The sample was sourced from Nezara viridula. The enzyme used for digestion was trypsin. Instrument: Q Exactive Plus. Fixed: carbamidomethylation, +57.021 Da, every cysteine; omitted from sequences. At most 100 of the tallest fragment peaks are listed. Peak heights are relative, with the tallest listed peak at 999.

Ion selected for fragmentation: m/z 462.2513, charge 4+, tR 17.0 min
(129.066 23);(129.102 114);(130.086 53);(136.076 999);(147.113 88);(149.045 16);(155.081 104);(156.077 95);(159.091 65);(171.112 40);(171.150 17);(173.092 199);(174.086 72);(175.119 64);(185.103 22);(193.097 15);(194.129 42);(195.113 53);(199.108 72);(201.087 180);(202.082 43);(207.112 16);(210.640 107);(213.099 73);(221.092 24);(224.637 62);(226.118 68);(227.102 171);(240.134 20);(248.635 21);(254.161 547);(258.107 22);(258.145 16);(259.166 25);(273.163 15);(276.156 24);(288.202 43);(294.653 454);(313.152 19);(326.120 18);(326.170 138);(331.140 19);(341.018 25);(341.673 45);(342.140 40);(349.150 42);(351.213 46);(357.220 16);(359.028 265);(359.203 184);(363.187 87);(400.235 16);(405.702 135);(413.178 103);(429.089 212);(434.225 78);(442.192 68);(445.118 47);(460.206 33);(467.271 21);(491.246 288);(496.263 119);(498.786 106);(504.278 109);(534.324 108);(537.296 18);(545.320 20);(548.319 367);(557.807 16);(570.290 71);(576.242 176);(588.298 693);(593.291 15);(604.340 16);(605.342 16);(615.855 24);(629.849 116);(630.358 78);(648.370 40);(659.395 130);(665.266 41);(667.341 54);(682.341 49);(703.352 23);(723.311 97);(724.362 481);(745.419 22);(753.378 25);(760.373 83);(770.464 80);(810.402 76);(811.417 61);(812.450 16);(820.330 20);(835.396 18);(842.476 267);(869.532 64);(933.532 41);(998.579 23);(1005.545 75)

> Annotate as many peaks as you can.
y1 +K: 147.113
y2 +E: 276.156
y3 +S: 363.187
y4 +A: 434.225
y5 +G: 491.246
y6 +P: 588.298
y6²⁺: 294.653
b2 +PR: 254.161
b3 +P: 351.213
b4²⁺ +P: 224.637
b5 +P: 545.320
b5²⁺: 273.163
b7 +PK: 770.464
b9²⁺ +PE: 498.786
b10²⁺ +V: 548.319
b11²⁺ +Y: 629.849
y1-H2O: 129.102
y1-NH3: 130.086
y2-H2O: 258.145
y3-H2O²⁺: 173.092
y6-H2O: 570.290
int. GA: 129.066
int. PG: 155.081
int. PP: 195.113
int. PE-CO: 199.108
int. PGA: 226.118
int. PE: 227.102
int. PGAS: 313.152
int. PEV: 326.170
int. PGASE: 442.192
int. PPKPEV: 648.370
Imm-Y: 136.076

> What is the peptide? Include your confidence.
PRPPPPKPEVYPGASEK - 0.99

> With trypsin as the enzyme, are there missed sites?
Missed sites: 0.

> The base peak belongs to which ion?
Peak m/z 136.076 -> Imm-Y: the immonium ion of tyrosine.

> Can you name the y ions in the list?
y1, y2, y3, y4, y5 and y6.

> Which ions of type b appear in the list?
b2, b3, b4, b5, b7, b9, b10 and b11.